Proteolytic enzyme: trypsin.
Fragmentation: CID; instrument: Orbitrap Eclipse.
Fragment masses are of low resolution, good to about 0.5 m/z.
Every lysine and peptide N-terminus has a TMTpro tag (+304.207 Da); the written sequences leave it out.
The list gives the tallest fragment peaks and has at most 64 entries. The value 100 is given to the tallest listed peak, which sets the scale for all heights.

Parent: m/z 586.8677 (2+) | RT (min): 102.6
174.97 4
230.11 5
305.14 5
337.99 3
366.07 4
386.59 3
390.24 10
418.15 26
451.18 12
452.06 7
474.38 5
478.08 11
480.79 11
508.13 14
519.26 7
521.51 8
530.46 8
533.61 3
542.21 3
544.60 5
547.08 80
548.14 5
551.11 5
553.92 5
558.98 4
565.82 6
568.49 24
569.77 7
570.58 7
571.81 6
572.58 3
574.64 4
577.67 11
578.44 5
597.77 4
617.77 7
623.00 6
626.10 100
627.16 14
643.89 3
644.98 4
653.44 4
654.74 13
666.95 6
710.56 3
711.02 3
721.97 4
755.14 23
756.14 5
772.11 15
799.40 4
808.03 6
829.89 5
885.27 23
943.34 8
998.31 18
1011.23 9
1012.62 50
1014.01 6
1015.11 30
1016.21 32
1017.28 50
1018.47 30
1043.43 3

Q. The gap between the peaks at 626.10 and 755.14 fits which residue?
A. The spacing comes out at 129.04. That corresponds to glutamate (E), residue mass 129.04.

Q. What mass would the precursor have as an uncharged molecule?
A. Subtract 1.00728 from the m/z and multiply the result by 2: 1171.721 Da.

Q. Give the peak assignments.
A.
y1 +R 174.97
y6 626.10
y7 +E 755.14
b1 +I 418.15
b2 +E 547.08
b5 +PGA 772.11
b6 +I 885.27
b7 +I 998.31
p-H2O²⁺ 577.67
b2 iso1 548.14
y6 iso1 627.16
y7 iso1 756.14

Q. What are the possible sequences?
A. IEPGAIIR
Match probability: 90%

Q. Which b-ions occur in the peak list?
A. b1, b2, b5, b6 and b7.

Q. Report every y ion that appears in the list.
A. y1, y6 and y7.

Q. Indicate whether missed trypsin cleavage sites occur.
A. No missed cleavages.